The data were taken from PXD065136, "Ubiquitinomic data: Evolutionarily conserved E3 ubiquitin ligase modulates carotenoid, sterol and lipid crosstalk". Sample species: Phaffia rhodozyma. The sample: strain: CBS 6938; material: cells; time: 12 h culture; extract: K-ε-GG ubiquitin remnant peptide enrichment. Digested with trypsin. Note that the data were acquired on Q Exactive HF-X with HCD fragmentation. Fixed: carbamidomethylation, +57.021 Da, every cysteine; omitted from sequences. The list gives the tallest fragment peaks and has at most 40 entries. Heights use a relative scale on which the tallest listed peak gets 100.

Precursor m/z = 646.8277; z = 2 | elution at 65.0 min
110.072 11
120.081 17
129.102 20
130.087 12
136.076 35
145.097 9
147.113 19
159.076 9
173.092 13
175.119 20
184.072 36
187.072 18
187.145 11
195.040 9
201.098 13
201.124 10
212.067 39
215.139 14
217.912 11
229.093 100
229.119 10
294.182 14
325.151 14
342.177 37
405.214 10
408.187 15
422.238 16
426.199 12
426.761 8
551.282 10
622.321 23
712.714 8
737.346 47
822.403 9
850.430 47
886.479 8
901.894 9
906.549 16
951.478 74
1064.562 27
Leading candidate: NNLTLDAEQFK
Chance of being right: 99%
Molecular formula: C56H89N15O20 | Precursor mass error: +0.0 ppm | Matched intensity: 74% | Bonds covered: 9 of 10 | From protein: Adenylosuccinate lyase (A0A0F7SI65) | Protein's organism: Phaffia rhodozyma | Observed mass: 1291.641 Da
Labelled peaks: 147.113 (y(1)), 294.182 (y(2)), 422.238 (y(3)), 551.282 (y(4)), 622.321 (y(5)), 737.346 (y(6)), 850.430 (y(7)), 951.478 (y(8)), 1064.562 (y(9)), 229.093 (b(2)), 342.177 (b(3)), 129.102 (y(1)-H2O), 130.087 (y(1)-NH3), 405.214 (y(3)-NH3), 212.067 (b(2)-NH3), 325.151 (b(3)-NH3), 426.199 (b(4)-NH3), 201.098 (a(2)), 159.076 (DA-CO internal), 187.072 (DA internal), 187.145 (LT-CO internal), 201.124 (LD-CO internal), 215.139 (LT internal), 229.119 (LD internal), 120.081 (imm. F)